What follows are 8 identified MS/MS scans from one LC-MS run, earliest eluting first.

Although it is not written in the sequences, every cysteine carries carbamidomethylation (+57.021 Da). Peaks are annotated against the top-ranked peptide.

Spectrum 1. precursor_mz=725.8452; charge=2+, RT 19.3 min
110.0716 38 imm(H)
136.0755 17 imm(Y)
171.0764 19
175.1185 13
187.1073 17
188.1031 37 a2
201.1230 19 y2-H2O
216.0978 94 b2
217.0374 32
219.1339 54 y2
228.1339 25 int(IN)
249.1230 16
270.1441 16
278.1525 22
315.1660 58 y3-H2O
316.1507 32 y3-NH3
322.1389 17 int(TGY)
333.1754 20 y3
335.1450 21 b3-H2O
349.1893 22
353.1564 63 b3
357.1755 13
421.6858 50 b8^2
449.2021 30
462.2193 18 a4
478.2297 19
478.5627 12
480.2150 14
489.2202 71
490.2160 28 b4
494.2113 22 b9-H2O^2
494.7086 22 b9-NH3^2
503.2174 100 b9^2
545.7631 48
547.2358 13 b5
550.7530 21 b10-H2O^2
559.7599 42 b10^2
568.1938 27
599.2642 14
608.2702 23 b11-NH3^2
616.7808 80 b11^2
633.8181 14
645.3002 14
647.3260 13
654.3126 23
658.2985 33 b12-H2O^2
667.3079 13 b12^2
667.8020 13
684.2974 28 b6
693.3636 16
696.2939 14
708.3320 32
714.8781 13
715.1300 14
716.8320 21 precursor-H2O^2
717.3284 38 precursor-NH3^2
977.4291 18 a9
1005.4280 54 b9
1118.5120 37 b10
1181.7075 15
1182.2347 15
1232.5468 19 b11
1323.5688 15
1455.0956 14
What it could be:
1. TNHHGHTGYINTV (prob. 99%)
Elemental formula: C62H91N21O20
Mass error: +0.6 ppm
Backbone bonds with an ion: 10 of 12
Species: Phaffia rhodozyma
Order not fixed by the main ion series: T1-N2, T7-G8

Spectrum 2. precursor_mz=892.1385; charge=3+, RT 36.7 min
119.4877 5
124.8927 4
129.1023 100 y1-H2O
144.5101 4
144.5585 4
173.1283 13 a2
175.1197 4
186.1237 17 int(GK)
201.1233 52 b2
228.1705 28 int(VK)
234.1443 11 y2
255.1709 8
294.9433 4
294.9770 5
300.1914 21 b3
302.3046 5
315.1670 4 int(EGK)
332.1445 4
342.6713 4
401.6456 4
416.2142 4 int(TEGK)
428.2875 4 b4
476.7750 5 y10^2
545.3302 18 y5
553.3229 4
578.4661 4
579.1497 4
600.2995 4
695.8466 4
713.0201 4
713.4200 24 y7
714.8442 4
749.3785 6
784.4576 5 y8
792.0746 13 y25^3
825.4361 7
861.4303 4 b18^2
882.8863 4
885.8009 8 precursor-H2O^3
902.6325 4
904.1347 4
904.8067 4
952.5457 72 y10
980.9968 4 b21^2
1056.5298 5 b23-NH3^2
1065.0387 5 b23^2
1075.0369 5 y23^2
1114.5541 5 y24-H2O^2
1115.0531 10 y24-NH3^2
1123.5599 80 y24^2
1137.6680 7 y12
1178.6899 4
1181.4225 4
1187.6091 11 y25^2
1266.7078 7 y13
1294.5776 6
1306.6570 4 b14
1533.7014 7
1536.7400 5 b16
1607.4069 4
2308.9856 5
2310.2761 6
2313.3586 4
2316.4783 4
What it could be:
1. SLVKPSSSSSSTSATEGKPAAPAPTISK selected as M+1 (prob. 90%)
Elemental formula: C113H193N31O43
Backbone bonds with an ion: 12 of 27
Species: Phaffia rhodozyma
Order not fixed by the main ion series: S1-L2, S6-A14, G17-K18, P19-A20, P22-A23, P24-I26, S27-K28

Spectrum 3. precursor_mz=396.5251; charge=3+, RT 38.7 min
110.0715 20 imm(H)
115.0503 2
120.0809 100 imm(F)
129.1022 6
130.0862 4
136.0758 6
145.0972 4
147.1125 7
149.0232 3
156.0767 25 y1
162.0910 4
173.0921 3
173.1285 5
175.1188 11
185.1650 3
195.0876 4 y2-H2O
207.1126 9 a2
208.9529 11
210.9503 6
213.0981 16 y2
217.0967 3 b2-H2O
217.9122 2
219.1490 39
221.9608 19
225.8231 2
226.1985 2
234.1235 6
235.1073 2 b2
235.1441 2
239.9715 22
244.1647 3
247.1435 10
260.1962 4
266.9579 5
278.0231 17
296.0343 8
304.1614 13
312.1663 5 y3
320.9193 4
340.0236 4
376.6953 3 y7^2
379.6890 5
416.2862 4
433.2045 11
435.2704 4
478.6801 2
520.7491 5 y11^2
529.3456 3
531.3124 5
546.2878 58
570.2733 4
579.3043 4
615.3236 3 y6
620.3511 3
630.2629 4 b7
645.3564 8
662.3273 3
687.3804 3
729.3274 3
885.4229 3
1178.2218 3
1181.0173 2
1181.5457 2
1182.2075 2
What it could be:
1. FSGGSHGFVVGH (prob. 98%)
Elemental formula: C54H74N16O15
Mass error: +1.3 ppm
Backbone bonds with an ion: 8 of 11
Species: Phaffia rhodozyma
Order not fixed by the main ion series: G3-S5, F8-V9

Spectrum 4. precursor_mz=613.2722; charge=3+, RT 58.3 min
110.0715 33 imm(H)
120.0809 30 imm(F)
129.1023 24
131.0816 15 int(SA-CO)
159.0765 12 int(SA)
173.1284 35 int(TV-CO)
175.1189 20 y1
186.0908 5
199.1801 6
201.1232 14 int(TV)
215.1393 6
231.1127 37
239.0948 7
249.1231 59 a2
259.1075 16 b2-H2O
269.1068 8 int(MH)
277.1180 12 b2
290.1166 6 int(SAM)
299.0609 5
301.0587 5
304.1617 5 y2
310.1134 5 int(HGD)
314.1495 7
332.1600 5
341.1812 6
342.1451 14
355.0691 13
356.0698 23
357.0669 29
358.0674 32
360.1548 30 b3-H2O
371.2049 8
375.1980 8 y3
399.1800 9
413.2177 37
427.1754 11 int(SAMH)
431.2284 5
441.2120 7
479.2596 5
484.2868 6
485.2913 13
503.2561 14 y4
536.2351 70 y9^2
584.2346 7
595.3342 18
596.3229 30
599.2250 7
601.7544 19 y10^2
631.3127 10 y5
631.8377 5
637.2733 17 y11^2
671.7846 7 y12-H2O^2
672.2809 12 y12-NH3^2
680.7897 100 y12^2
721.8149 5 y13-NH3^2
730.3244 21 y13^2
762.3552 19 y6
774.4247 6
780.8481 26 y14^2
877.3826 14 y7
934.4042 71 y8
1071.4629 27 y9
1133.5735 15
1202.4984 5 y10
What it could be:
1. EFTVSAMHGDMQQAER selected as M+1 (prob. 99%)
Elemental formula: C75H117N23O27S2
Backbone bonds with an ion: 14 of 15
Species: Phaffia rhodozyma
Order not fixed by the main ion series: E1-F2

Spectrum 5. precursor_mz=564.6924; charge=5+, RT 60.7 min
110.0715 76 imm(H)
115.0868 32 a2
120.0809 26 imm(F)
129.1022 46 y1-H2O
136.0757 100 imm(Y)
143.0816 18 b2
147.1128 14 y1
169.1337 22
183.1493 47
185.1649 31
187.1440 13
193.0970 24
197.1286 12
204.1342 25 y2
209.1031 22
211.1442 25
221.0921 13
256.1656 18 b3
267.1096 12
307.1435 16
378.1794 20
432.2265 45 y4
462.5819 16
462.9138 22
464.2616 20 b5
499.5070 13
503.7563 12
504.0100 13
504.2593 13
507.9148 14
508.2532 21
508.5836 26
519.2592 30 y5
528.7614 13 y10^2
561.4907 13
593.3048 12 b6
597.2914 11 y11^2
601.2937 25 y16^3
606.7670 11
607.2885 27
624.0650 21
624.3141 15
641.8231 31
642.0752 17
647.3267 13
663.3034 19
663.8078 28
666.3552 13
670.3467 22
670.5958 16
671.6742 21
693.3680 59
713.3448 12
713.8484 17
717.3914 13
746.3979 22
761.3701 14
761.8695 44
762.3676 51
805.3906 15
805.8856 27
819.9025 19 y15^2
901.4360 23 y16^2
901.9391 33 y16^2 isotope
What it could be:
1. AAIAHESKPIYGIQFHAEVTHSPMGK (prob. 90%)
Elemental formula: C127H195N35O36S
Mass error: +1.1 ppm
Backbone bonds with an ion: 12 of 25
Species: Phaffia rhodozyma
Order not fixed by the main ion series: A4-H5, S7-I10, G12-F15, A17-H21, P23-M24

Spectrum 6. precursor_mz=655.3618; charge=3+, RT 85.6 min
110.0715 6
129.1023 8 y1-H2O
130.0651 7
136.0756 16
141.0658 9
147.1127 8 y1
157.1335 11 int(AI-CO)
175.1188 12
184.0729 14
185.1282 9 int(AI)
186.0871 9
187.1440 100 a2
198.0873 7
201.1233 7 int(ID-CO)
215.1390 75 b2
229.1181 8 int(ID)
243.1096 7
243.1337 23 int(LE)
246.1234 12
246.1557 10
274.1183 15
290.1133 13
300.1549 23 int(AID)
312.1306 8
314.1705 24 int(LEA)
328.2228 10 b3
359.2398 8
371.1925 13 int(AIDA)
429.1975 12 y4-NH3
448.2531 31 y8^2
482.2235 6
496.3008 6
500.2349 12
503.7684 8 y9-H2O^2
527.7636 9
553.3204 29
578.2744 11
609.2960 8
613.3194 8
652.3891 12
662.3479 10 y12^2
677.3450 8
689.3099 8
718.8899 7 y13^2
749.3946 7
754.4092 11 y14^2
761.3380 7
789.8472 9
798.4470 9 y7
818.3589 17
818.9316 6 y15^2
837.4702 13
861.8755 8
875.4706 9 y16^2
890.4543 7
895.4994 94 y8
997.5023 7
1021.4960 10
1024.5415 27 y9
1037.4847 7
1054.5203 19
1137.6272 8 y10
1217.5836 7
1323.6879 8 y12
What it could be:
1. TLLEAIDAIEPPVRPSDK (prob. 99%)
Elemental formula: C87H146N22O29
Mass error: +0.5 ppm
Backbone bonds with an ion: 10 of 17
Order not fixed by the main ion series: T1-L2, D7-A8, P12-D17

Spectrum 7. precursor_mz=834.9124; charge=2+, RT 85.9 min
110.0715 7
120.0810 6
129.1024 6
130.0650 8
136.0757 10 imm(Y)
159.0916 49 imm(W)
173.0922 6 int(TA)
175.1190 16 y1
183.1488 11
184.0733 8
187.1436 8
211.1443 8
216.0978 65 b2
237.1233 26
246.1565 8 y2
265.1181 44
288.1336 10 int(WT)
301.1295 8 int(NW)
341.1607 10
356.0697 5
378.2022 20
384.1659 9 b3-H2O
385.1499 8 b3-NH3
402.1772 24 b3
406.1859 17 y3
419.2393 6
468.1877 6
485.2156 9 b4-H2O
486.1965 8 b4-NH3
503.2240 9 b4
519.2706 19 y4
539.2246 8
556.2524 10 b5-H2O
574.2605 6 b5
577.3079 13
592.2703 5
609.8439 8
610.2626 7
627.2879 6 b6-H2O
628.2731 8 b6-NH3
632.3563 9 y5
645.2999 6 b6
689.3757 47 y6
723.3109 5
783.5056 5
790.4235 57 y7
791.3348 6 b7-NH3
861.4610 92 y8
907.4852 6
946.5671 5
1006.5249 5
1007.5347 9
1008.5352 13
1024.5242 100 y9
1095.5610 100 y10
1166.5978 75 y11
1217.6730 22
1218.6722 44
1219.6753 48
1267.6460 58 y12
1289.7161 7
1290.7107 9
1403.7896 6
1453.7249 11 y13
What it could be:
1. TNWTAAYATGLLCAR (prob. 99%)
Elemental formula: C73H113N21O22S
Mass error: +0.8 ppm
Backbone bonds with an ion: 13 of 14
Species: Phaffia rhodozyma
Order not fixed by the main ion series: T1-N2

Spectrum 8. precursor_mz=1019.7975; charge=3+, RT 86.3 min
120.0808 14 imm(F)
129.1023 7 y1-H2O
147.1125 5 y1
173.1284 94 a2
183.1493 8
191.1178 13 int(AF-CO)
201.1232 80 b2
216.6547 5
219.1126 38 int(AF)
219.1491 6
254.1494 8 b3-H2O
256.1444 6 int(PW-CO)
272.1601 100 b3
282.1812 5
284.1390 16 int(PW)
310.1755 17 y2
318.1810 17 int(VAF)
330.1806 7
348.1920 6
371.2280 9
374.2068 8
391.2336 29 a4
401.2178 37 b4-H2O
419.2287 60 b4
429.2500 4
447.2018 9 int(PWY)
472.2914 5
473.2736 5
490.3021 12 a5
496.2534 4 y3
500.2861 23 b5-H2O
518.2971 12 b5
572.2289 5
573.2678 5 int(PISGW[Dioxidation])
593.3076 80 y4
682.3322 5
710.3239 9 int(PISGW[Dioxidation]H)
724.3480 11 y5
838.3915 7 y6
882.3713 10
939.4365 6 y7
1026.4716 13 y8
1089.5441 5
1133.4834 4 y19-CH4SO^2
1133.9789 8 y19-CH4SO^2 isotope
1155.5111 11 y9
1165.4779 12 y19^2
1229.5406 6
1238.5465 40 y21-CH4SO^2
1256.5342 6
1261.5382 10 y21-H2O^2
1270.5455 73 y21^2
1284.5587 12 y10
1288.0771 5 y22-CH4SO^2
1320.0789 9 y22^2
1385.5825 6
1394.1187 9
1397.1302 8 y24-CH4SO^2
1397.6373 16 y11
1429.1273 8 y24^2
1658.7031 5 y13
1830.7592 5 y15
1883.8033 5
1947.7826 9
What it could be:
1. TVAFVPISGW[Dioxidation]HGDNM[Oxidation]IEESTNMPWYK (prob. 85%)
Elemental formula: C137H197N33O43S2
Mass error: +0.7 ppm
Backbone bonds with an ion: 18 of 25
Order not fixed by the main ion series: T1-V2, P6-I7, S8-H11, G12-D13, N14-M15

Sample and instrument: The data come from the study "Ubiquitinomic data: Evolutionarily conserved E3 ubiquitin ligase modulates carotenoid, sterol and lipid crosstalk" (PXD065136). The origin of the sample is Phaffia rhodozyma. Sample details: strain: CBS 6938; genotype: wild type; material: cells; time: 12 h culture; extract: K-ε-GG ubiquitin remnant peptide enrichment. Peptides were produced with trypsin as the protease. Spectra were acquired by HCD fragmentation; the instrument was Q Exactive HF-X.